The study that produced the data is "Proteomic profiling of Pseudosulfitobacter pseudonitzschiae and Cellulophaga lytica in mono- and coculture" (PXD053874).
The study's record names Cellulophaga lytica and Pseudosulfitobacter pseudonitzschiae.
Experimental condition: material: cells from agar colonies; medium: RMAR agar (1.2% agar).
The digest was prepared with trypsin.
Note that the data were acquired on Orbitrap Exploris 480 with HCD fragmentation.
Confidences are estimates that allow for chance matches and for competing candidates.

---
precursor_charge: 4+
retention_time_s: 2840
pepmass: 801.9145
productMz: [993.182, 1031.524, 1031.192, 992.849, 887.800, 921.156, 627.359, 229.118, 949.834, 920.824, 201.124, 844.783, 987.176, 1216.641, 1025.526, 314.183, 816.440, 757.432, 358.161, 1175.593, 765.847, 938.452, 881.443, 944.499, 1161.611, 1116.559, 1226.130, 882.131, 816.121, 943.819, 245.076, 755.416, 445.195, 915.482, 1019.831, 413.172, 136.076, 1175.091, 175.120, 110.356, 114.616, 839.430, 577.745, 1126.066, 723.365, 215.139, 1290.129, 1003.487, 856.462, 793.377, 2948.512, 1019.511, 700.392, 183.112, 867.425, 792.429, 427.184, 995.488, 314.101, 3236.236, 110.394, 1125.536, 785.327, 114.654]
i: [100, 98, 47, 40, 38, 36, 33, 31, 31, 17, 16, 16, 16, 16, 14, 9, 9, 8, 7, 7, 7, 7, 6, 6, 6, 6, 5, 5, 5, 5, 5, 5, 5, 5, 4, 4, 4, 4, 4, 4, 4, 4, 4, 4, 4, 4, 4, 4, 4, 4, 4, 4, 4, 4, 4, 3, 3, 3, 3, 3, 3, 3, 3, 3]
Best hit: IDESVESAFEVLRERIDGFGVTQPNIQR
ID confidence: fairly high
Other possibilities: -
Mods: none; Formula: C139H222N40O47; Calculated mass: 3203.6211 Da; Mass error: +2.4 ppm; Share of listed intensity explained: 75%; Bonds covered: 11 of 27; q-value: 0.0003; Protein: Multifunctional fusion protein (secD, F0RGC4); Taxon: Cellulophaga lytica; Order taken from the database: S7-D17, G18-V21, P24-Q27
Fragment annotation: y1 at 175.120; y5 at 627.359; y5^2+ at 314.183; y6 at 755.416; y7 at 856.462; y11 at 1216.641; y22^3+ at 844.783; y23^3+ at 887.800; y24^3+ at 920.824; y25^3+ at 949.834; y26^3+ at 992.849; y27^3+ at 1031.192; b2 at 229.118; b3 at 358.161; b4 at 445.195; b21^2+ at 1175.091; y7-NH3 at 839.430; y14-NH3^2+ at 792.429; b4-H2O at 427.184; b20-H2O^2+ at 1116.559; a2 at 201.124; internal-DE at 245.076; y24^3+ isotope at 921.156; y26^3+ isotope at 993.182; y27^3+ isotope at 1031.524; b21^2+ isotope at 1175.593